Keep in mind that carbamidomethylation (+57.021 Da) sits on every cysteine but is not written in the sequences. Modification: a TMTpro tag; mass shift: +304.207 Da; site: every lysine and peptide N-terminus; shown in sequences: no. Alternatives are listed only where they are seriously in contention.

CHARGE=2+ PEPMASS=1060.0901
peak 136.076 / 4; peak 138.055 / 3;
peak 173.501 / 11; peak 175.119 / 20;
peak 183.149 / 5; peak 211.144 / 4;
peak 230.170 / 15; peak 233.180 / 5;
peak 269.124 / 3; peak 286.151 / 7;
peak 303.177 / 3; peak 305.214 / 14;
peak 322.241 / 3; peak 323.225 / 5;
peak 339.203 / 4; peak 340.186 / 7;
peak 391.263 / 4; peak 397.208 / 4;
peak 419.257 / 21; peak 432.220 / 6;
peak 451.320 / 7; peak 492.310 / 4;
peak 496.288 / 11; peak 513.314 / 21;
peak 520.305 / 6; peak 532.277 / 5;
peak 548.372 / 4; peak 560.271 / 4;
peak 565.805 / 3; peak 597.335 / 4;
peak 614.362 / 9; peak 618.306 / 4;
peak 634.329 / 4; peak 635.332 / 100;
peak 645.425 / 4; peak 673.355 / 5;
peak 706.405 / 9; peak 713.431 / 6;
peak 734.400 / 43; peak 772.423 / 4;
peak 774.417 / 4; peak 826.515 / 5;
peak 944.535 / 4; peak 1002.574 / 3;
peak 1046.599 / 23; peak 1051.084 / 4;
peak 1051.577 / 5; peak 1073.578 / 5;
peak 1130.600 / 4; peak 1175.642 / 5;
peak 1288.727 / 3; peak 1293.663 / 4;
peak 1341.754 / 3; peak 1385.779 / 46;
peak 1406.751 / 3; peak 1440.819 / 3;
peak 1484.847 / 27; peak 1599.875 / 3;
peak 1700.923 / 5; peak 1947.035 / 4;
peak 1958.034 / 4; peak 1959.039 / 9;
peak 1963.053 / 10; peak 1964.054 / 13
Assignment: NTDVPLEGYLVTPIQR (firm, 99%)
Modified residues: only the fixed ones; Molecular formula: C89[13C]7H156N22[15N]2O29; Calculated mass: 2118.1646 Da; Precursor mass error: +0.5 ppm; Explained intensity: 78%; Cleavages seen: 14 of 15; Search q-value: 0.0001; Protein's organism: Rattus norvegicus; Measured neutral mass: 2118.166 Da
Matched peaks: imm. Y = 136.08, y1 = 175.12, internal-PL-CO = 183.15, internal-PL = 211.14, y2-NH3 = 286.15, y2 = 303.18, whole tag = 305.21, internal-PIQ = 339.20, internal-PLE = 340.19, a1 = 391.26, internal-PLEG = 397.21, b1 = 419.26, a2 = 492.31, y4-NH3 = 496.29, y4 = 513.31, b2 = 520.31, internal-PLEGY = 560.27, y5-NH3 = 597.34, y5 = 614.36, b3-NH3 = 618.31, b3 = 635.33, internal-PLEGYL = 673.36, a4 = 706.41, y6 = 713.43, b4 = 734.40, y7 = 826.52, b6 = 944.54, y9 = 1046.60, precursor-H2O^2+ = 1051.08, precursor-NH3^2+ = 1051.58, b7 = 1073.58, b8 = 1130.60, y10 = 1175.64, y11 = 1288.73, b9 = 1293.66, y12 = 1385.78, b10 = 1406.75, y13 = 1484.85, y14 = 1599.88, y15 = 1700.92

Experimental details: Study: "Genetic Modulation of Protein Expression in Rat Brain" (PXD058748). Organism of origin: Rattus norvegicus. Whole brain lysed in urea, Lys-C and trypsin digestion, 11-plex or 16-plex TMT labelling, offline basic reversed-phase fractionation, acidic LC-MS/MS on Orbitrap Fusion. Sample details: material: whole brain. Proteolysis was carried out with trypsin. The measurements used Orbitrap Fusion as the mass spectrometer and HCD for fragmentation.